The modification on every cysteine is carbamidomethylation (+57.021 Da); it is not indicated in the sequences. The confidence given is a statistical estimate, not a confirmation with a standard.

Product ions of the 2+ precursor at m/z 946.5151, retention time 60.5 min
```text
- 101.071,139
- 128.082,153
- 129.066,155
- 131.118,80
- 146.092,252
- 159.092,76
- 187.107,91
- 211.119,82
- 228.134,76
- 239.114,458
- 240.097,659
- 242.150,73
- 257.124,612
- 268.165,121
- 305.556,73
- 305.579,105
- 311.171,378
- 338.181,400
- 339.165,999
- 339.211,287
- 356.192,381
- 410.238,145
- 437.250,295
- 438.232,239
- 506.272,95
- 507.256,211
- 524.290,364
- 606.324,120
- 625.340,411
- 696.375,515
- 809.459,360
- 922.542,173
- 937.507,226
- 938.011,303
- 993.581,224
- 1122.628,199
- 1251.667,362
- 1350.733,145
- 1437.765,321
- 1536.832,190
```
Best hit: QQVVSVEEALLATGQWK[Label:13C(6)]
Chance of being right: 99%
Close rivals: nothing close
Mods: a heavy SILAC label on K17 | Chemical formula: C78[13C]6H136N22O27 | Monoisotopic mass: 1891.0147 Da | Precursor error: +0.5 ppm | Matched intensity: 81% | Cleavages seen: 13 of 16 | From protein: Thrombospondin-1 (Thbs1, P35441) | Position in protein: 138-154 | Observed mass: 1891.016 Da | Residues whose order the peaks leave open: G14-Q15, W16-K17
Assigned peaks:
a1+ 101.071
immonium W 159.092
int(VS) 187.107
int(QV) 228.134
b2-H2O+ 239.114
b2-NH3+ 240.097
b2+ 257.124
b3-H2O+ 338.181
b3-NH3+ 339.165
y2+ 339.211
b3+ 356.192
b4-H2O+ 437.250
b4-NH3+ 438.232
y4+ 524.290
y5+ 625.340
y6+ 696.375
y7+ 809.459
y8+ 922.542
p-H2O++ 937.507
p-H2O++ 13C 938.011
y9+ 993.581
y10+ 1122.628
y11+ 1251.667
y12+ 1350.733
y13+ 1437.765
y14+ 1536.832

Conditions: Sampled organism(s): Mus musculus. Conditions of this sample: treatment: pulsed SILAC heavy lysine diet. Proteins were subjected to digestion with trypsin. Fragmented by HCD.